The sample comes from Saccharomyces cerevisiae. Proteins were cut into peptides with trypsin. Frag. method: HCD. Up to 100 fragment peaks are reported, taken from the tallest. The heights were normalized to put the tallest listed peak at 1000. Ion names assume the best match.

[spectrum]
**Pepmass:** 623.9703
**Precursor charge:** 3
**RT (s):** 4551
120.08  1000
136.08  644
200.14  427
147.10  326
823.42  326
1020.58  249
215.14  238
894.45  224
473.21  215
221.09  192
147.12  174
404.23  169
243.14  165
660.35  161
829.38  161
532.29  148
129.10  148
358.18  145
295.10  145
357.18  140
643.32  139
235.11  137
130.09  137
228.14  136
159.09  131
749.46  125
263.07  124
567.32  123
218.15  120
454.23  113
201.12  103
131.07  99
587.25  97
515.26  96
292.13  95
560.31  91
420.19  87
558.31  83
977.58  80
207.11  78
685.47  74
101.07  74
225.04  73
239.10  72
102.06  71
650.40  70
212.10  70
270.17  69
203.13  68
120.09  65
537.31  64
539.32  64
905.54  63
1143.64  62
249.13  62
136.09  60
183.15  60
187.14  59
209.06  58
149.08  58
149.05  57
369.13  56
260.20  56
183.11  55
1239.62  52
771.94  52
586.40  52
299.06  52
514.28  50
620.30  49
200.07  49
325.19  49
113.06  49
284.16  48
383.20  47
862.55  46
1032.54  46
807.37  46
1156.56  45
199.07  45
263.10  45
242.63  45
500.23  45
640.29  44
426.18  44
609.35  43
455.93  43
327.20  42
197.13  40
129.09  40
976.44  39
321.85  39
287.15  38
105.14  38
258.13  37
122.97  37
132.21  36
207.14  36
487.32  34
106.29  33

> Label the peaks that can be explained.
  147.12 y1 +K
  218.15 y2 +A
  404.23 y3 +W
  532.29 y4 +Q
  660.35 y5 +Q
  823.42 y6 +Y
  894.45 y7 +A
  1156.56 y9 +DF
  243.14 b2 +IE
  357.18 b3 +N
  454.23 b4 +P
  567.32 b5 +L
  829.38 b7 +M(ox)D
  976.44 b8 +F
  129.10 y1-18
  130.09 y1-17
  200.14 y2-18
  201.12 y2-17
  514.28 y4-18
  515.26 y4-17
  643.32 y5-17
  215.14 a2
  539.32 a5
  207.11 internal AY-28
  212.10 internal NP
  235.11 internal AY
  258.13 internal WA
  263.07 internal M(ox)D
  263.10 internal DF
  292.13 internal YQ
  325.19 internal NPL
  358.18 internal PLM(ox)
  473.21 internal PLM(ox)D
  101.07 imm. Q
  102.06 imm. E
  120.08 imm. F
  136.08 imm. Y
  159.09 imm. W

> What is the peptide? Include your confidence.
IENPLM(ox)DFAYQQWAK
Est. probability: 0.99

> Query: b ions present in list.
b2, b3, b4, b5, b7 and b8.

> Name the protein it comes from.
2-methoxy-6-polyprenyl-1,4-benzoquinol methylase, mitochondrial (COQ5, P49017), residues 231 to 245.

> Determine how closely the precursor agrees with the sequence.
Referenced to the computed m/z of 623.9662, the error is +6.6 ppm.

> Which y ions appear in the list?
y1, y2, y3, y4, y5, y6, y7 and y9.